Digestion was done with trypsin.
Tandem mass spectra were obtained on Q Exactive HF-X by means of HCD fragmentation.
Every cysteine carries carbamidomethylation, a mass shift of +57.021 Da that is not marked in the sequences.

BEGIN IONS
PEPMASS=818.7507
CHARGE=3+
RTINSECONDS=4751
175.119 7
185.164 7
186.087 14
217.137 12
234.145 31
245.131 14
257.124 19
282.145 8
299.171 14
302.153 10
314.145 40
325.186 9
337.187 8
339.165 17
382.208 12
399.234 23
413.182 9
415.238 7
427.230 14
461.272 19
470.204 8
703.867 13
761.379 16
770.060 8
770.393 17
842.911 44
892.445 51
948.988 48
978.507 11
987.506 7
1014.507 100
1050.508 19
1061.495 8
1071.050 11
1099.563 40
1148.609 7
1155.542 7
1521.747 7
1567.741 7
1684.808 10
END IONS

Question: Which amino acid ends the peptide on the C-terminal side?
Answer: Lysine, written K.

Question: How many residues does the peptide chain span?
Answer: Its length is 22 residues.

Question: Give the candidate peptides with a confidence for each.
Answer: {"GAQGIMLVYDVTRPETFDNLSK": 0.99}

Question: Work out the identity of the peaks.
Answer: 186.09 is internal QG, 217.14 is internal IM-CO, 234.15 is y2, 245.13 is internal IM, 257.12 is b3, 299.17 is internal QGI, 302.15 is internal GIM, 314.15 is b4, 399.23 is a5, 415.24 is internal GIML, 427.23 is b5, 461.27 is y4, 703.87 is y12 2+, 761.38 is y13 2+, 842.91 is y14 2+, 892.45 is y15 2+, 948.99 is y16 2+, 1014.51 is y17 2+, 1050.51 is y9, 1071.05 is y18 2+, 1099.56 is y19 2+, 1521.75 is y13, 1684.81 is y14